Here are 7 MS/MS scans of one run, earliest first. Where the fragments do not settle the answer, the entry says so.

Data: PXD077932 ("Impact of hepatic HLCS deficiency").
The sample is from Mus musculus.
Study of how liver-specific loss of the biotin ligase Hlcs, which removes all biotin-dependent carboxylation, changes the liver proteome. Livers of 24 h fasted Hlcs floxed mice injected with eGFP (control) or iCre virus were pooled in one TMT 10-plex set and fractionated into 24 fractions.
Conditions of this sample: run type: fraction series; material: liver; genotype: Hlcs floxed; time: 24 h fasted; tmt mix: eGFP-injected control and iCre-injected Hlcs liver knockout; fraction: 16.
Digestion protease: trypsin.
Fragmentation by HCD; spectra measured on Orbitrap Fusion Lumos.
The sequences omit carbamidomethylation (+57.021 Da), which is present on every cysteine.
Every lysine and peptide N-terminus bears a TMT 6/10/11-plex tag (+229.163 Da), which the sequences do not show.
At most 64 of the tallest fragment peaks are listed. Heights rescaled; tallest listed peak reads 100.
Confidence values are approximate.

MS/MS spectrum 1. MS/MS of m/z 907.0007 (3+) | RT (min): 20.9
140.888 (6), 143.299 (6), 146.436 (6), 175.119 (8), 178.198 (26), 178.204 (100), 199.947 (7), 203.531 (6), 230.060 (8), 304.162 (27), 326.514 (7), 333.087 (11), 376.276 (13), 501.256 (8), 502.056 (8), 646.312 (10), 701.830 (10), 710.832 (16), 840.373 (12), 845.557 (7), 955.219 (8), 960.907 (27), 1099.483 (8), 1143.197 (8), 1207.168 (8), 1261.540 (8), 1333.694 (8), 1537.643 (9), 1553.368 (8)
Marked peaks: none made
Proposed peptides: not identified
Precursor neutral mass: 2717.980 Da

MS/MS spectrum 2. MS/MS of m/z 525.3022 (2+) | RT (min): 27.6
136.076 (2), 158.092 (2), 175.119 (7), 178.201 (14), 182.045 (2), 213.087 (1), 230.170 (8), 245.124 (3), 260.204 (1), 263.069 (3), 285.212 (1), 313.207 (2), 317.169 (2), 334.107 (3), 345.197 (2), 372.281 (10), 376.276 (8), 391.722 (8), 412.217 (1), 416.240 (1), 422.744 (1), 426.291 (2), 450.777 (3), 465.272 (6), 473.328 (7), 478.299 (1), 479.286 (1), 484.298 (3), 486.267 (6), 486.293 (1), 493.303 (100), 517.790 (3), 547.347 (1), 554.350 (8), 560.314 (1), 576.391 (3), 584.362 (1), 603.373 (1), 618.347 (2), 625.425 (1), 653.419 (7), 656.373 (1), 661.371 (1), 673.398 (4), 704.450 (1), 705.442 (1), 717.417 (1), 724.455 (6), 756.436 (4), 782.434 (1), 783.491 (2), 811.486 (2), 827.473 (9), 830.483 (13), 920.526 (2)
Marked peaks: y1-NH3 at 158.092, y1 at 175.119, whole tag at 230.170, y2-NH3 at 245.124, b2-CH4SO at 426.291, prec-CH4SO++ at 493.303, b3-CH4SO at 554.350, y5 at 560.314, b3 at 618.347, b4-CH4SO at 653.419, y6-NH3 at 656.373, y6 at 673.398, b4 at 717.417, b5-CH4SO at 724.455, b6-CH4SO at 811.486
Proposed peptides:
  M[Oxidation]IQVASR: probable
Precursor mass error: -0.3 ppm
Backbone bonds with an ion: 5 of 6
Precursor neutral mass: 1048.590 Da

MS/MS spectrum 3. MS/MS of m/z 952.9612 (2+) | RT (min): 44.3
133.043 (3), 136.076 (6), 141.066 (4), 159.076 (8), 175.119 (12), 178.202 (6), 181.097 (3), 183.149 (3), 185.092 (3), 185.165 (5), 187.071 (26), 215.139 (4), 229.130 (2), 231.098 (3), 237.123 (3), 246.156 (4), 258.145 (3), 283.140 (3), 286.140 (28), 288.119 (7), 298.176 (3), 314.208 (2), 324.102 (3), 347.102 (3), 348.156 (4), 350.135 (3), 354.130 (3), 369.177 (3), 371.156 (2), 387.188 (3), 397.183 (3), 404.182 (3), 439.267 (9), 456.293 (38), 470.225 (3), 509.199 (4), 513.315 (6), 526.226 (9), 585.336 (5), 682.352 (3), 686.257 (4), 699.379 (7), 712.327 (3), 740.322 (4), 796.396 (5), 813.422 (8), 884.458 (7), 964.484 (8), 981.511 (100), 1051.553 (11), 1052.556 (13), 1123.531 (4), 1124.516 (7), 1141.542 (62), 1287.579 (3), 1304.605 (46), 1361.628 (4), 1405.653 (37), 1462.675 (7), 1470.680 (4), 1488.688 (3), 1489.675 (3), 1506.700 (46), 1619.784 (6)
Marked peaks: none made
Proposed peptides: no confident match
Precursor neutral mass: 1903.908 Da

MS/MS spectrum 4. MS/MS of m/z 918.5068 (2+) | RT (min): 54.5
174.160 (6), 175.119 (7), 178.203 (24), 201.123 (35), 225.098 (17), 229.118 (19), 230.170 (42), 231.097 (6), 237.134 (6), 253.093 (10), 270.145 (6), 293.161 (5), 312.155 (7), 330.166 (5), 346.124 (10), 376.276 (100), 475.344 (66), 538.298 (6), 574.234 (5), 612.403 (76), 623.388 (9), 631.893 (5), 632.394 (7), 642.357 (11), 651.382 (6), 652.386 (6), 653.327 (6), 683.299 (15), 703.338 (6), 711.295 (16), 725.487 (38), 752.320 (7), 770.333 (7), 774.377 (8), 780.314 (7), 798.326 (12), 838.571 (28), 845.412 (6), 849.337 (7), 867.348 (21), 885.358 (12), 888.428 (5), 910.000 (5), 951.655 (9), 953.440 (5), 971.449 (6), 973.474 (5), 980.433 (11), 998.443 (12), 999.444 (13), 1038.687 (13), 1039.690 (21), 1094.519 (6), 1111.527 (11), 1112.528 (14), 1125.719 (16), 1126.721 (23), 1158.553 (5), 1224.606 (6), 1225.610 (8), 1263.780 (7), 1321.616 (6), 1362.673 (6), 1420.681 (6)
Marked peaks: none made
Proposed peptides: none found
Precursor neutral mass: 1834.999 Da

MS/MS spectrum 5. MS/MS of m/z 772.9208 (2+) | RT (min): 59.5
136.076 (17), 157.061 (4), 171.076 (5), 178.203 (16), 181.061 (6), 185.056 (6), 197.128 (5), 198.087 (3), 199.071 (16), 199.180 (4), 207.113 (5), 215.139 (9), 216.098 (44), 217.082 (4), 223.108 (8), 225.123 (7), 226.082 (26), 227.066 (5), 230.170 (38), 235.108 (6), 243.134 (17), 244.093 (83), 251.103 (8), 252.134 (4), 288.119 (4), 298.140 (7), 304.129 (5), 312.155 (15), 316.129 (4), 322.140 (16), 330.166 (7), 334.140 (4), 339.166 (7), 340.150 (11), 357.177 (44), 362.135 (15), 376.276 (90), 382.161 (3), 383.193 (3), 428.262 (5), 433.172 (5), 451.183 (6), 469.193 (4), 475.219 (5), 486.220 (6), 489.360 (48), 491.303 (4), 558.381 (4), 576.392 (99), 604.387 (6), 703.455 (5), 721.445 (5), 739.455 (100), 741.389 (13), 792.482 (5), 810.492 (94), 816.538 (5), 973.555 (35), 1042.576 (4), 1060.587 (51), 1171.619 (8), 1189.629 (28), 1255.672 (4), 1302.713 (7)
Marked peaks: none made
Proposed peptides: unassigned
Precursor neutral mass: 1543.827 Da

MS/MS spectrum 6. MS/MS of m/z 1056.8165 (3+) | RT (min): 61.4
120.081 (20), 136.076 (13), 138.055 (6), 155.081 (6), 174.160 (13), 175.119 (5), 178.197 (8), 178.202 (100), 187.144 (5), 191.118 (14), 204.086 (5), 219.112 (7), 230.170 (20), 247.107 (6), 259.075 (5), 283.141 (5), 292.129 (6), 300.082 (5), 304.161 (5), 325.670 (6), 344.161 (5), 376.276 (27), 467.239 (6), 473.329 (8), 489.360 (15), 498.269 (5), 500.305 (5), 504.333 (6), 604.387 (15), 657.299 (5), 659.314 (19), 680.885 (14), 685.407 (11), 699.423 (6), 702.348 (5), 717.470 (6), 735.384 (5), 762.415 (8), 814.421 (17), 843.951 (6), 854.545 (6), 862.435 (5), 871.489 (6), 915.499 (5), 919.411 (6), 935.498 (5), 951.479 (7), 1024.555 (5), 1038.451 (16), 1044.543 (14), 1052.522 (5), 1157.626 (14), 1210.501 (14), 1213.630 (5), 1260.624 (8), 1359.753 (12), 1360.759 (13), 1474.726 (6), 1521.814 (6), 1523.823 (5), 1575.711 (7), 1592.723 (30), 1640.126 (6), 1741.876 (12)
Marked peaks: none made
Proposed peptides: unassigned
Precursor neutral mass: 3167.428 Da

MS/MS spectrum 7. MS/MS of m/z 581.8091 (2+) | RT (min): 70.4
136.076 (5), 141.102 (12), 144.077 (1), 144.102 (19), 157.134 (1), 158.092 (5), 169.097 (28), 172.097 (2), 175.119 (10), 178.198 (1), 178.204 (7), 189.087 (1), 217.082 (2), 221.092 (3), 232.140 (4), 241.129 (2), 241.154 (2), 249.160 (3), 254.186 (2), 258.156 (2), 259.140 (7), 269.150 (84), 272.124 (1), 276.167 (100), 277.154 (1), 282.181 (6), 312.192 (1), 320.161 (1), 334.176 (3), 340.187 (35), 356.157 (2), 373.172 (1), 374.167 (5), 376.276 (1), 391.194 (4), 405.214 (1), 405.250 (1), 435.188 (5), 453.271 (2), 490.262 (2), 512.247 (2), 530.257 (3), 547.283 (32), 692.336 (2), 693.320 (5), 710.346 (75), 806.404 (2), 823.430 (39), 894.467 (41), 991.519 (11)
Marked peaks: none made
Proposed peptides: none found
Precursor neutral mass: 1161.604 Da